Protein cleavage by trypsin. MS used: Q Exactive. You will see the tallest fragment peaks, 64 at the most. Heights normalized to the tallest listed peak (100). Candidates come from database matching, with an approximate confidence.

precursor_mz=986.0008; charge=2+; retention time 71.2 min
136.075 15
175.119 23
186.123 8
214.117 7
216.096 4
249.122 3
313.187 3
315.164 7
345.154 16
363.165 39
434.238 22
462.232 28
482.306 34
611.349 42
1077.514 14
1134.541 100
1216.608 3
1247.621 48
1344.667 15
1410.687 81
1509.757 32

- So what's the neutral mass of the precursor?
  1969.987 Da, calculated as (m/z − 1.00728) × 2.

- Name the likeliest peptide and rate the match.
  - FTNVVYIGSTYDEPLPR [0.99]

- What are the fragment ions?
  m/z 1134.541: y10
m/z 1410.687: y12
m/z 1247.621: y11
m/z 611.349: y5
m/z 363.165: b3
m/z 482.306: y4
m/z 1509.757: y13
m/z 462.232: b4
m/z 175.119: y1
m/z 434.238: a4
m/z 345.154: b3-H2O
m/z 136.075: Imm-Y
m/z 1077.514: y9
m/z 186.123: int. NV-CO
m/z 315.164: int. TNV
m/z 214.117: int. NV
m/z 216.096: int. TN
m/z 249.122: b2
m/z 313.187: int. NVV